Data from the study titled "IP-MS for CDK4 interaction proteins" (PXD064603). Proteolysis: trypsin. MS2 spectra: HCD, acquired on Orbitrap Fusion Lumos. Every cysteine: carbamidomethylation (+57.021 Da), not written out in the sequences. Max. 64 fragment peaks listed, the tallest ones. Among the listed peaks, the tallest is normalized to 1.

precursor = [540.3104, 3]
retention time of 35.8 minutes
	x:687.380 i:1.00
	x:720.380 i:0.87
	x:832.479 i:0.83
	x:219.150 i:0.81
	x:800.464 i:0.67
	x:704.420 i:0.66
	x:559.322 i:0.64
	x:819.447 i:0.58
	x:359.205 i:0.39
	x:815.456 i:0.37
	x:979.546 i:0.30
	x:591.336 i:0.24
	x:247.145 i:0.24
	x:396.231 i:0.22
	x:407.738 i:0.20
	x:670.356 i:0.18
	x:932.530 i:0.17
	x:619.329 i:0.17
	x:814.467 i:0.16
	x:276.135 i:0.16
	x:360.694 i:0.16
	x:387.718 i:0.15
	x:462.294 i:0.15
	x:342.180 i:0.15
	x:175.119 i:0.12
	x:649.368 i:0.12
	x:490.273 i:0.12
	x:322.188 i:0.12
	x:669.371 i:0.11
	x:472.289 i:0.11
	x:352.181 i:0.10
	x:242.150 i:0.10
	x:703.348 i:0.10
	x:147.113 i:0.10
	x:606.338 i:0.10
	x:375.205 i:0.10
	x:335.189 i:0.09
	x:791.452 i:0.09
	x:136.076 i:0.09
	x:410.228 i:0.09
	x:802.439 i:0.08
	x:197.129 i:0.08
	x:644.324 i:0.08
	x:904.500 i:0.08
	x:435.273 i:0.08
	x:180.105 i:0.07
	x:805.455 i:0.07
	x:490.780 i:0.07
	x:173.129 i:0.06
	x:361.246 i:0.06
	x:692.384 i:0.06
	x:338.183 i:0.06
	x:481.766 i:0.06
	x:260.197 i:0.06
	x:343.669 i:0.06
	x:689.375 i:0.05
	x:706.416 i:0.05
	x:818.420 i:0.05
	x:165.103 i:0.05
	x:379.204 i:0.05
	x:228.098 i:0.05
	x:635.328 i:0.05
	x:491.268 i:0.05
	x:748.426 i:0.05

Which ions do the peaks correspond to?
175.119 (y1 +R) | 359.205 (y3 +PS) | 180.105 (y3^2+) | 472.289 (y4 +L) | 559.322 (y5 +S) | 687.380 (y6 +Q) | 800.464 (y7 +L) | 649.368 (y12^2+) | 322.188 (b3 +ALH) | 435.273 (b4 +L) | 606.338 (b6 +GN) | 720.380 (b7 +N) | 360.694 (b7^2+) | 819.447 (b8 +V) | 410.228 (b8^2+) | 932.530 (b9 +L) | 342.180 (y3-17) | 669.371 (y6-18) | 670.356 (y6-17) | 335.189 (y6-18^2+) | 703.348 (b7-17) | 352.181 (b7-17^2+) | 692.384 (a7) | 791.452 (a8) | 242.150 (int(LQ))

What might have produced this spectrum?
ALHLGNNVLQSLPSR [90%]

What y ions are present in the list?
y1, y3, y4, y5, y6, y7 and y12.

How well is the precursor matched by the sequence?
The mass error is +8.8 ppm, as the calculated m/z is 540.3056.